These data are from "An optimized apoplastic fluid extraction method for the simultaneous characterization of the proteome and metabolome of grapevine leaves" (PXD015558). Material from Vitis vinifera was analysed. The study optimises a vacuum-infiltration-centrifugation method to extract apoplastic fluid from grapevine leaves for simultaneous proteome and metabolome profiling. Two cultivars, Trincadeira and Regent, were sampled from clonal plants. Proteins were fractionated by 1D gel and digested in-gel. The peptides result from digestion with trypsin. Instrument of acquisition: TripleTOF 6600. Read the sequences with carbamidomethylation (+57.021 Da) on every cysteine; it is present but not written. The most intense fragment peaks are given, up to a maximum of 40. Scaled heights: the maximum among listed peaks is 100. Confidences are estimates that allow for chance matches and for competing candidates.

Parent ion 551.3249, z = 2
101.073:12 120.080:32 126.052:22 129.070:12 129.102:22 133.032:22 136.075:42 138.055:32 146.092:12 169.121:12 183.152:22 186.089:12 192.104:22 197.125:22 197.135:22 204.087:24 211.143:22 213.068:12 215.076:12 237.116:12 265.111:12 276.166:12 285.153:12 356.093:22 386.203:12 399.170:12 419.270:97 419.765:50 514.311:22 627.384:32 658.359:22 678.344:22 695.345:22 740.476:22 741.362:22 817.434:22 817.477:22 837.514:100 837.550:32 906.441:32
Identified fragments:
  386.203 y3
  514.311 y4
  627.384 y5
  740.476 y6
  837.514 y7
  419.270 y7 2+
  265.111 b2
  237.116 a2
  136.075 immonium Y
  419.765 y7 2+ 13C
Candidates:
* YTPLLKNPR (0.99)
Modifications: none; Error: +0.9 ppm; Share of listed intensity explained: 40%; Cleavages seen: 5 of 8